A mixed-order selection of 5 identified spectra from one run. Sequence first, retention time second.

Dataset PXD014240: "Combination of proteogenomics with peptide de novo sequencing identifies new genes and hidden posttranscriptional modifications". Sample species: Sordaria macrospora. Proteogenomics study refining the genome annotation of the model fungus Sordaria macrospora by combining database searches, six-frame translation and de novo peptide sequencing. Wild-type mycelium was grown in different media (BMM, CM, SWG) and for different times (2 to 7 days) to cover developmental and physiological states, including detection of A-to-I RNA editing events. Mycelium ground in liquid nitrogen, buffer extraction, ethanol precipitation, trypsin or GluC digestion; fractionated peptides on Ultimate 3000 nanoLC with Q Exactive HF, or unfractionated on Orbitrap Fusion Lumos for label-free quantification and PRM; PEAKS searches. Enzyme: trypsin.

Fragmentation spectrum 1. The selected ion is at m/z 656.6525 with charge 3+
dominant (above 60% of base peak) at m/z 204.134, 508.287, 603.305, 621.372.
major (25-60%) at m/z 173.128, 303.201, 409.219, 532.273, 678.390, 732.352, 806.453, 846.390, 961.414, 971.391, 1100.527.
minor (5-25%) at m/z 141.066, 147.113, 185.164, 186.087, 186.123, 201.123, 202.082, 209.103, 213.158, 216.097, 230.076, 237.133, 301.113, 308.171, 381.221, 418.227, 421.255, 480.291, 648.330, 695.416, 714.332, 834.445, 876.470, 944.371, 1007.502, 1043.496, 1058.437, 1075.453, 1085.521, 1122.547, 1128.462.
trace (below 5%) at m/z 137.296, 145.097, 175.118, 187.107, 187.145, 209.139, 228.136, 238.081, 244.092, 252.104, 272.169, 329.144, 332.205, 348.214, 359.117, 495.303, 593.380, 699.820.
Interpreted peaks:
  603.305 y6
  508.287 b5
  621.372 b6
  204.134 y2
  173.128 a2
  532.273 y5
  303.201 y3
  732.352 y7
  678.390 b7
  806.453 b8
  961.414 y9
  409.219 b4
  846.390 y8
  418.227 y4
  308.171 int(AHV)
  480.291 a5
  230.076 int(ND)
  185.164 int(VL-CO)
  201.123 b2
  147.113 y1
  381.221 a4
  186.087 int(GQ)
  209.103 int(AH)
  301.113 int(AND)
  1122.547 b11
  1058.437 y10-NH3
  714.332 y7-H2O
  202.082 int(SN)
  1075.453 y10
  421.255 int(LAHV)
  186.123 y2-H2O
  216.097 int(QS)
  213.158 int(VL)
  237.133 int(HV)
  244.092 int(NE)
  359.117 int(DNE)
  329.144 int(NDV)
  187.107 y2-NH3
  209.139 int(HV-CO)
Top candidate: SLAHVLGQSNDNEANDVGK 99%
Recorded at 26.3 min

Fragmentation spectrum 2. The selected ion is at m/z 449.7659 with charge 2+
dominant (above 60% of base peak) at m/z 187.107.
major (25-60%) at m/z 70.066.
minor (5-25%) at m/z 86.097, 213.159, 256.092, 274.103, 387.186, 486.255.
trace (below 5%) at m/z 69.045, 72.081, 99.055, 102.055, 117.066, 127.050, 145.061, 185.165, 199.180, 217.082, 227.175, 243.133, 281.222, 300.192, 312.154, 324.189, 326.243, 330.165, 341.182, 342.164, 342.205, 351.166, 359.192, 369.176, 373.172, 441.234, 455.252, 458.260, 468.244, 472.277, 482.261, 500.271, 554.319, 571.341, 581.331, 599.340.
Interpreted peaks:
  187.107 y2
  70.066 immonium P
  86.097 immonium L/I
  387.186 b4
  486.255 b5
  213.159 int(IV)
  256.092 b3-H2O
  274.103 b3
  468.244 b5-H2O
  326.243 int(IVL)
  369.176 b4-H2O
  145.061 b2
  458.260 a5
  102.055 immonium E
  581.331 b6-H2O
  599.340 b6
  127.050 b2-H2O
  300.192 y3
  359.192 a4
  243.133 int(EI)
  571.341 a6
  185.165 int(IV-CO)
  117.066 a2
  72.081 immonium V
  312.154 int(SEI-H2O)
  217.082 int(SE)
  330.165 int(SEI)
  227.175 int(LI)
  199.180 int(LI-CO)
Top candidate: GSEIVLIPA 99%
Recorded at 72.4 min

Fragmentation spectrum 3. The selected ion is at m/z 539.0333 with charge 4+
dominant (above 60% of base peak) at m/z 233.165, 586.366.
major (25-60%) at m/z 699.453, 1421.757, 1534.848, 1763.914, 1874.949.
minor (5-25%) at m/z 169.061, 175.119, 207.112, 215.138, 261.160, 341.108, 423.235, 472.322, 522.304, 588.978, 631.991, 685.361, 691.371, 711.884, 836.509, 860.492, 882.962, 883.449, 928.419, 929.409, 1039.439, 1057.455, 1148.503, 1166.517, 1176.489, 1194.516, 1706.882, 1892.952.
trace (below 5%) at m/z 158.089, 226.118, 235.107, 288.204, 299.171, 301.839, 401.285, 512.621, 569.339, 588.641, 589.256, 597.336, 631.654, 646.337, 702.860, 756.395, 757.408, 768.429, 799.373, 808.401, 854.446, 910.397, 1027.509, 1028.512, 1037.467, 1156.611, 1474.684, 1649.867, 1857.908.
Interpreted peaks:
  233.165 a2
  586.366 y5
  1874.949 y17-H2O
  699.453 y6
  1421.757 y12
  1763.914 y16
  1534.848 y13
  261.160 b2
  175.119 y1
  1892.952 y17
  472.322 y4
  836.509 y7
  631.991 y17+++ iso1
  588.978 y16+++ iso1
  1706.882 y15
  588.641 y16+++
  631.654 y17+++
  299.171 int(INA)
  401.285 y3
  1649.867 y14
  288.204 y2
  569.339 y5-NH3
  702.860 y12-NH3++
Top candidate: FIEGGDLGNREEHINALIR 99%
Recorded at 46.2 min

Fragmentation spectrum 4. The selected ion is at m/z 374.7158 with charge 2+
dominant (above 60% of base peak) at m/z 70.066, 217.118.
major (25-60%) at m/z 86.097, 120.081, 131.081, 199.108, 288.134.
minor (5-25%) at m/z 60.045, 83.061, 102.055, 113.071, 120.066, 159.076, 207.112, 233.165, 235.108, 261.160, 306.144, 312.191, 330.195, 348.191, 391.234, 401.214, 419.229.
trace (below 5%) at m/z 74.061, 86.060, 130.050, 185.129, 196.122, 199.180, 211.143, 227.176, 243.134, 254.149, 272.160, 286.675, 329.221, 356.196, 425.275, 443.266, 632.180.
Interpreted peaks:
  70.066 immonium P
  217.118 y2
  120.081 immonium F
  199.108 y2-H2O
  288.134 b3-H2O
  131.081 a2
  86.097 immonium L/I
  306.144 b3
  159.076 b2
  261.160 int(FI)
  233.165 int(FI-CO)
  348.191 int(SFI)
  391.234 a4
  235.108 int(SF)
  419.229 b4
  207.112 int(SF-CO)
  120.066 y1
  312.191 y3-H2O
  60.045 immonium S
  102.055 y1-H2O
  74.061 immonium T
  211.143 int(LP)
  425.275 y4-H2O
  199.180 int(IL-CO)
  227.176 int(IL)
Top candidate: ASFILPT 98%
Recorded at 66.8 min

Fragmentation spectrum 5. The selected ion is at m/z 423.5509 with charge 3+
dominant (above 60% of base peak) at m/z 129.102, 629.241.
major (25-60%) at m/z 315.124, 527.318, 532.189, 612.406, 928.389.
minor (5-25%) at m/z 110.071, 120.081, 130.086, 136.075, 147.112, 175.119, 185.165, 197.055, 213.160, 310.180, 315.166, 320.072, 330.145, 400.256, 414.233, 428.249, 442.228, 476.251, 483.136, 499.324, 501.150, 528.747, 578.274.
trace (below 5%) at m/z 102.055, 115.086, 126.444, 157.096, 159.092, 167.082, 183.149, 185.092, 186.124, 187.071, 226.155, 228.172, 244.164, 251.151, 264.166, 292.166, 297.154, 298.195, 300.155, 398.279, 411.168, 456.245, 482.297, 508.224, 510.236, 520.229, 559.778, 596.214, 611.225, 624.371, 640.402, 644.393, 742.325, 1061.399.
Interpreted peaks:
  629.241 y4
  129.102 y1-H2O
  527.318 b5
  315.124 y4++
  928.389 y7
  612.406 a6
  532.189 y3
  185.165 a2
  136.075 immonium Y
  499.324 a5
  310.180 y2
  320.072 int(PC(cys))
  147.112 y1
  315.166 int(KGE)
  528.747 y8++
  428.249 int(KGEI)
  213.160 b2
  130.086 y1-NH3
  483.136 int(PC(cys)Y)
  578.274 y9++
  414.233 int(VKGE)
  228.172 int(VK)
  300.155 int(GEI)
  398.279 b4
  640.402 b6
  742.325 y5
  292.166 y2-H2O
  186.124 int(KG)
  520.229 y8-NH3++
  297.154 int(KGE-H2O)
  187.071 int(GE)
  264.166 b5++
  102.055 immonium E
Top candidate: IVKGEIPC(cys)YK 90%
Recorded at 18.2 min